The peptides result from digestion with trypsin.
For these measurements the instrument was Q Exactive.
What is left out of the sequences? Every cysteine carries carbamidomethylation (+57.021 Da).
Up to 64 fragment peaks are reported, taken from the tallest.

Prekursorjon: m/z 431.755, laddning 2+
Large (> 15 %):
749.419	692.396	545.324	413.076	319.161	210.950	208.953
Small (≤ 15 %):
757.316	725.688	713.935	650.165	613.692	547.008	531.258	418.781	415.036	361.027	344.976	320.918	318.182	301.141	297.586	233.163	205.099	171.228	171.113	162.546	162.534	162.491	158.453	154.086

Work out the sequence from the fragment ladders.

Taking the precursor at m/z 431.755 with its charge of 2+, we get a neutral mass of 861.495 Da.

Start at 19.018 (water plus a proton) and follow the y series from the C-terminus:
y ion 319.161: +300.143 = an unresolved gap
y ion 545.324: +226.163 = maybe L/I + L/I
y ion 692.396: +147.072 = F
y ion 749.419: +57.023 = G
The gap from the last y ion to the whole peptide (MH+) is 113.08, which corresponds to L/I

b ions: N-terminus first, starting mass one proton (1.007):
b2 171.113: +170.106 = a gap, perhaps A + V, or G + L/I
b3 318.182: +147.069 = F

Sequence with mass gaps: LGF{226.163}{300.143}. I and L are not distinguished.

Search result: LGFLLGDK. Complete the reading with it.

226.163 Da is LL, whose residues add up to 226.168.
300.143 Da is GDK, whose residues add up to 300.143.
Total: 861.496 Da calculated, 861.495 Da from the precursor.

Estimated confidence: highly likely, 95%
Ion assignments: 319.161: y3 +GDK, 545.324: y5 +LL, 692.396: y6 +F, 749.419: y7 +G, 171.113: b2 +LG, 318.182: b3 +F, 205.099: internal-GF